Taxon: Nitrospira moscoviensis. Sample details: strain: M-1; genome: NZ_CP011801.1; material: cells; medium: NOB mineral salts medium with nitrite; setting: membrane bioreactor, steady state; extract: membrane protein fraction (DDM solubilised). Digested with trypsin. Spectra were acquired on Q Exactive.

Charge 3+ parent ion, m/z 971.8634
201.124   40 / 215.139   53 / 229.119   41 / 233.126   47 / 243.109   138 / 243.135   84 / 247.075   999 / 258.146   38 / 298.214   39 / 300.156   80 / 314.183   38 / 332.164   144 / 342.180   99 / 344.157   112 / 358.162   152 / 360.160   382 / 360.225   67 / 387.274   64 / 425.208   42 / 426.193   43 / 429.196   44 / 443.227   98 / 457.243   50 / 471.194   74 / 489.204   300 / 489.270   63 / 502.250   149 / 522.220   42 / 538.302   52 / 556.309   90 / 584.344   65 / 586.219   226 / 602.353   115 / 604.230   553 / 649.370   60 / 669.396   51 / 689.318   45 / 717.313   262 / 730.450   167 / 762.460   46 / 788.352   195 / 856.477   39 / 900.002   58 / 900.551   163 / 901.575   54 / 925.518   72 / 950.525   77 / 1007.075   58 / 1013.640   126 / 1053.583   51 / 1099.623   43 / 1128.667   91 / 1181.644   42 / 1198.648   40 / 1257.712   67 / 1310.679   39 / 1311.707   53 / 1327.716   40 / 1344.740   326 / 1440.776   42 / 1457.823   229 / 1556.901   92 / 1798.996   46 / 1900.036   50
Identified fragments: 201.124 int. IS | 215.139 int. LT | 229.119 int. DI | 243.109 int. GGQ | 243.135 int. LE | 247.075 b2 | 298.214 int. IAI | 300.156 int. DIA | 332.164 a3 | 342.180 int. GGQV | 344.157 int. TGGQ | 358.162 int. LED | 360.160 b3 | 360.225 y3 | 425.208 b4-CH4SO | 429.196 int. EDIA | 471.194 b4-H2O | 489.204 b4 | 489.270 y4 | 584.344 y5-H2O | 586.219 b5-H2O | 602.353 y5 | 604.230 b5 | 689.318 a6 | 717.313 b6 | 730.450 y6 | 788.352 b7 | 900.002 y17^2 | 900.551 y8 | 950.525 y18^2 | 1007.075 y19^2 | 1013.640 y9 | 1128.667 y10 | 1257.712 y11 | 1327.716 y12-NH3 | 1344.740 y12 | 1457.823 y13 | 1556.901 y14 | 1798.996 y17 | 1900.036 y18
Call: [+27.9949]-AM[+15.9949]LEDIAILTGGQVISEDLGIKLENVK
Chance of being right: 0.90
Close rivals: n/a
Modifications: formylation on the N-terminus and oxidation on M2
Mass error: +9.2 ppm
Explained intensity: 82%
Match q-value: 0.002
Source protein: Chaperonin GroEL (groEL, A0A0K2G9S5)
Location: 286-312
Organism: Nitrospira moscoviensis
Residues whose order the peaks leave open: A1-M2, G11-Q13, G20-I21, N25-K27